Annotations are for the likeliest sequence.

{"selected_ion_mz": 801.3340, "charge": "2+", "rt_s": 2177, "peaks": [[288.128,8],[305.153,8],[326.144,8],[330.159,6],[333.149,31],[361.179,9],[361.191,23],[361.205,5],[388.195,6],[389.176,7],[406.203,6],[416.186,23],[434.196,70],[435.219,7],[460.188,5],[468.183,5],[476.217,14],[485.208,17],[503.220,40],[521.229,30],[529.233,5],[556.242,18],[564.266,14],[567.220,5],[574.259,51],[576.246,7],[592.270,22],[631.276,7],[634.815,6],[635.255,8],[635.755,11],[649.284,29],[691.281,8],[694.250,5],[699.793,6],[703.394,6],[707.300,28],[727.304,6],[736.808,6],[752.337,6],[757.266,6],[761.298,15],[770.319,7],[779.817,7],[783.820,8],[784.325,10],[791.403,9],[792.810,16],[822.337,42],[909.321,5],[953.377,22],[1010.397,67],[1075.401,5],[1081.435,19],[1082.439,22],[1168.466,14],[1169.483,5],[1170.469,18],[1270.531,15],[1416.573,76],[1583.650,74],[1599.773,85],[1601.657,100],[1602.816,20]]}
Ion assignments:
- 361.21: y2 +WR
- 476.22: y3 +D
- 707.30: y6 +GSS
- 822.34: y7 +D
- 953.38: y8 +M
- 1010.40: y9 +G
- 1081.44: y10 +A
- 1168.47: y11 +S
- 635.26: y12++ +T
- 1416.57: y13 +F
- 333.15: b3 +[+57.0215]-GAF
- 434.20: b4 +T
- 521.23: b5 +S
- 592.27: b6 +A
- 649.28: b7 +G
- 468.18: y8-H2O++
- 699.79: y13-H2O++
- 416.19: b4-H2O
- 503.22: b5-H2O
- 574.26: b6-H2O
- 631.28: b7-H2O
- 305.15: a3
- 406.20: a4
- 792.81: precursor-NH3++
- 1601.66: precursor
- 635.76: y12++ isotope
- 1082.44: y10 isotope
Candidate sequences:
1. [+57.0215]-GAFTSAGMDGSSDWR, probability 75%

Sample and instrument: The proteins had been digested by trypsin.